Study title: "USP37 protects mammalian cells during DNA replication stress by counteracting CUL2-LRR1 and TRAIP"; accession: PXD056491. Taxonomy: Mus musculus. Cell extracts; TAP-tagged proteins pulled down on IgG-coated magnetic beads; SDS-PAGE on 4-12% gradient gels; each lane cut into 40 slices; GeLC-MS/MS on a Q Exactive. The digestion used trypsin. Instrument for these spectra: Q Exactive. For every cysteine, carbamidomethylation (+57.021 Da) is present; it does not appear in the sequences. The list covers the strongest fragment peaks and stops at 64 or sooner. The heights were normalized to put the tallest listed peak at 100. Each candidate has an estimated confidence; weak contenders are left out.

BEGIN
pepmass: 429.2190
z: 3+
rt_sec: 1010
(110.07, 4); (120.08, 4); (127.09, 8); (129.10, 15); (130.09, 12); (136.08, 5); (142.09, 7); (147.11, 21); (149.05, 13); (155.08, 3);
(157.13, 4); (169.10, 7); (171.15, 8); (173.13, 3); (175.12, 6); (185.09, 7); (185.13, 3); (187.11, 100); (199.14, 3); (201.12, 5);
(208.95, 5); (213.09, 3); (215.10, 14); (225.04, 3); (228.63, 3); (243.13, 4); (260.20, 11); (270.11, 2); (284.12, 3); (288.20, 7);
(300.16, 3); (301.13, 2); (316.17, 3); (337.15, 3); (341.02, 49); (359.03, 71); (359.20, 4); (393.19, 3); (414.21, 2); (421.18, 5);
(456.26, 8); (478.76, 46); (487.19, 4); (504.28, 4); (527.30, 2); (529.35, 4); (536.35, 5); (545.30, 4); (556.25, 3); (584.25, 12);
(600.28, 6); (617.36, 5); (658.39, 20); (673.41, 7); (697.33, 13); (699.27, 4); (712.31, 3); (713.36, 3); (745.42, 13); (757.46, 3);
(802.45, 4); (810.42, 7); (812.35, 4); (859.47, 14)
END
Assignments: y(1) +K = 147.11; y(2) +L = 260.20; y(4) +YI = 536.35; y(5) +H = 673.41; y(6) +E = 802.45; y(7) +G = 859.47; y(8)^2 +P = 478.76; b(2) +DV = 215.10; y(1)-H2O = 129.10; y(1)-NH3 = 130.09; a(2) = 187.11; int. DPG = 270.11; int. PGE = 284.12; int. HYI = 414.21; int. PGEH = 421.18; int. GEHY = 487.19; int. HYIL = 527.30; int. PGEHY = 584.25; int. PGEHYI = 697.33; imm H = 110.07; imm Y = 136.08
Candidate: DVDPGEHYILK
ID confidence: medium
Other candidates: DVDPGEHYIIK [very low]
The I/L forms fit the peaks equally well.
Measured neutral mass: 1284.635 Da